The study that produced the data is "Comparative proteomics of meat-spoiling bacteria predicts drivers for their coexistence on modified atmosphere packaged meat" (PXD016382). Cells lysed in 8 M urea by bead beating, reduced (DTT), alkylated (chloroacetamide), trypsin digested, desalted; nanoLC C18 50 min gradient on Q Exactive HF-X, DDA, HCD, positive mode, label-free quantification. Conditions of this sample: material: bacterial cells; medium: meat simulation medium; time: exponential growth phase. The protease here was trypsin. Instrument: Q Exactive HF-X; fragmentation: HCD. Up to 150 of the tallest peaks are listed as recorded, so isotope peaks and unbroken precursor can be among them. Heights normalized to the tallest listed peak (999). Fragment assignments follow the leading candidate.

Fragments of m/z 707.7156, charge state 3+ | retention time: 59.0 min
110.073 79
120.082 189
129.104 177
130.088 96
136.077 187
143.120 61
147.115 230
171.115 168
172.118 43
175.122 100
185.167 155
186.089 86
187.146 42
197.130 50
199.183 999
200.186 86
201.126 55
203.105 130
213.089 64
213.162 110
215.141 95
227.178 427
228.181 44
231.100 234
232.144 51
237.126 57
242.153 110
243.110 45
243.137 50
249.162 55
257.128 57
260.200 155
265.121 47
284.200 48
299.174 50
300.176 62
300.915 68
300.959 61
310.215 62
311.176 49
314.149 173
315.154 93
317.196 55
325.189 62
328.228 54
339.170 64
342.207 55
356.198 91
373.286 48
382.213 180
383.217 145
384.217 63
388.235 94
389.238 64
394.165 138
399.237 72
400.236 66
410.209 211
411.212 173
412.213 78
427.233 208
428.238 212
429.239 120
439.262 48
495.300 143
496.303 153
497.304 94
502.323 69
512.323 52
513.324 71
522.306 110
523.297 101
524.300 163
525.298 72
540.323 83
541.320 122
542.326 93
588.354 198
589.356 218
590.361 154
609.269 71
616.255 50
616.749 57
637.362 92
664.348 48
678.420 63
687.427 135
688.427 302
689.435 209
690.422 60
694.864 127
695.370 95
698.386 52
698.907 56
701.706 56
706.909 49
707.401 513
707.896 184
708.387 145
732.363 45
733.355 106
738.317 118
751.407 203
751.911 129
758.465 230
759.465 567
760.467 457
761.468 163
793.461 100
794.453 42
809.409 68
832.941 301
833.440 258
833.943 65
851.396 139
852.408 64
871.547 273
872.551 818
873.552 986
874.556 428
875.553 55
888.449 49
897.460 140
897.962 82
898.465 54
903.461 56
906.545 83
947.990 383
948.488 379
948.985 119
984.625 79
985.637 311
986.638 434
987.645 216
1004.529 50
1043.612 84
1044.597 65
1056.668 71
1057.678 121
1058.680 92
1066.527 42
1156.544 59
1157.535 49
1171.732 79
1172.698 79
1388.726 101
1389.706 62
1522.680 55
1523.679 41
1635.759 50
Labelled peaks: 147.12 is y_1 +K, 260.20 is y_2 +I, 373.29 is y_3 +L, 187.15 is y_3++, 678.42 is y_6 +SFA, 793.46 is y_7 +D, 906.55 is y_8 +I, 1043.61 is y_9 +H, 522.31 is y_9++, 1388.73 is y_12 +DTE, 694.86 is y_12++, 751.41 is y_13++ +I, 832.94 is y_14++ +Y, 897.46 is y_15++ +E, 947.99 is y_16++ +T, 1004.53 is y_17++ +L, 227.18 is b_2 +LL, 328.23 is b_3 +T, 129.10 is y_1-H2O, 130.09 is y_1-NH3, 888.45 is y_15-H2O++, 310.22 is b_3-H2O, 439.26 is b_4-H2O, 199.18 is a_2, 701.71 is precursor-H2O+++, 394.17 is TEY internal, 110.07 is H immonium, 120.08 is F immonium, 136.08 is Y immonium, 200.19 is a_2 M+1, 228.18 is b_2 M+1, 695.37 is y_12++ M+1, 751.91 is y_13++ M+1, 833.44 is y_14++ M+1, 833.94 is y_14++ M+2, 897.96 is y_15++ M+1, 898.47 is y_15++ M+2, 948.49 is y_16++ M+1, 948.99 is y_16++ M+2
First choice: LLTEYIDTEHIDSFALIK - almost certain, 99%
Mods: none
Chemical formula: C98H153N21O31
Calculated monoisotopic mass: 2120.1041 Da
Matched intensity: 29%
Order taken from the database: D7-E9, S13-A15